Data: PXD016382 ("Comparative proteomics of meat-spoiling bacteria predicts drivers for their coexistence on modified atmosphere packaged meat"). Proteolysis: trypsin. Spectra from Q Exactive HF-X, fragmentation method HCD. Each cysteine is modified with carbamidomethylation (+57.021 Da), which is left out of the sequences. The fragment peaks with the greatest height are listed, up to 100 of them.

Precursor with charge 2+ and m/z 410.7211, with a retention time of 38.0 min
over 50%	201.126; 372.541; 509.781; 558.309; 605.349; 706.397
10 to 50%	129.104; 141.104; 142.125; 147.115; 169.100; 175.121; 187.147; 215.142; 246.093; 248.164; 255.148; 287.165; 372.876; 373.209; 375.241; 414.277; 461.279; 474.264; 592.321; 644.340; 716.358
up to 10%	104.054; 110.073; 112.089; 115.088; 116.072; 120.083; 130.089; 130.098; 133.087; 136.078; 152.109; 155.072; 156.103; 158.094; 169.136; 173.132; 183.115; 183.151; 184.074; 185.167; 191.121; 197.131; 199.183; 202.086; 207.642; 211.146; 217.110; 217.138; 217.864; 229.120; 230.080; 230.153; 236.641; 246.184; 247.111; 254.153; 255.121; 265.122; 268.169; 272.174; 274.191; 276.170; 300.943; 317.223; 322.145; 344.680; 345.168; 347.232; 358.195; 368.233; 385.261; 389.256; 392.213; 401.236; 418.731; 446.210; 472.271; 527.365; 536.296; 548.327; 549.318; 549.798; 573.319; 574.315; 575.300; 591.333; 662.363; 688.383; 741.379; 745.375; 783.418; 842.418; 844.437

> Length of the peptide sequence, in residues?
Residue count: 7.

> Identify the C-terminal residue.
Lysine (K).

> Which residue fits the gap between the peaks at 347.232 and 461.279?
Here the gap is 114.047, a match for asparagine (N) with its residue mass of 114.043.

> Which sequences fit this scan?
DLMNVTK - 98%

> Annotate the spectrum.
104.05: imm(M)
129.10: y1-H2O
130.09: y1-NH3
147.12: y1
201.13: a2
229.12: b2
230.15: y2-H2O
248.16: y2
347.23: y3
461.28: y4
574.32: y5-H2O
575.30: y5-NH3
592.32: y5
688.38: y6-NH3

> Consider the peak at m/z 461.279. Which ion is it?
m/z: 461.279 | Ion: y4 | Description: the last 4 residues (NVTK), charge 1+